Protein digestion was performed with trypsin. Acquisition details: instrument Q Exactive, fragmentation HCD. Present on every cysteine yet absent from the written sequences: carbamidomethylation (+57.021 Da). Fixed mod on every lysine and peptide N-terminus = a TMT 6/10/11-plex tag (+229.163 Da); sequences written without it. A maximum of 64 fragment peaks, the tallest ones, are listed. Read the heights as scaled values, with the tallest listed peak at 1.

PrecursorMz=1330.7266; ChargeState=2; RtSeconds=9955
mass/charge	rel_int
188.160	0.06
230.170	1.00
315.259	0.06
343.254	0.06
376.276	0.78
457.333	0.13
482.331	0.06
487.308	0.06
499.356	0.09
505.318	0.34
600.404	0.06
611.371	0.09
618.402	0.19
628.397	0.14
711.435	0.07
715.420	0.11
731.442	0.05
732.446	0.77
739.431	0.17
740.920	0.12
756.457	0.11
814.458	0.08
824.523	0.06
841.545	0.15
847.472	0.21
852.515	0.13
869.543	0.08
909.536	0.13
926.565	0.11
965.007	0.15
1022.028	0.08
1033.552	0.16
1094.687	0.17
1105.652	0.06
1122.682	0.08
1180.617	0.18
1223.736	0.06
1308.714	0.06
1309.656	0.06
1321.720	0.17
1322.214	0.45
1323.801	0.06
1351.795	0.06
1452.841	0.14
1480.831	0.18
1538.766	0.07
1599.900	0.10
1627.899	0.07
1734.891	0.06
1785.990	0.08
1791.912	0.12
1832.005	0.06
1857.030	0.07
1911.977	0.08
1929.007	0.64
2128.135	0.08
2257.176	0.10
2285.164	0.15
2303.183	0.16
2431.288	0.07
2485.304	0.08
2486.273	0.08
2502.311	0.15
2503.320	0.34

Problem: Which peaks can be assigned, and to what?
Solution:
mz,ion
230.170,whole tag
315.259,a1
343.254,b1
376.276,y1
482.331,b2-NH3
487.308,y2-H2O
499.356,b2
505.318,y2
600.404,a3
611.371,b3-NH3
618.402,y3
628.397,b3
715.420,y4-NH3
732.446,y4
739.431,b4-NH3
740.920,b11++
756.457,b4
814.458,b12++
841.545,a5
847.472,y5
852.515,b5-NH3
869.543,b5
909.536,b6-NH3
926.565,b6
965.007,b14++
1022.028,b15++
1033.552,y6
1094.687,a8
1105.652,b8-NH3
1122.682,b8
1180.617,y7
1223.736,b9
1309.656,y8
1321.720,prec-H2O++
1322.214,prec-NH3++
1323.801,a10
1351.795,b10
1452.841,a11
1480.831,b11
1538.766,y10
1599.900,a12
1627.899,b12
1734.891,y12
1791.912,y13
1911.977,b14-NH3
1929.007,b14
2257.176,a17
2285.164,b17

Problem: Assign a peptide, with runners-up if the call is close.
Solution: LREQLGPVTQEFWDNLEK, secure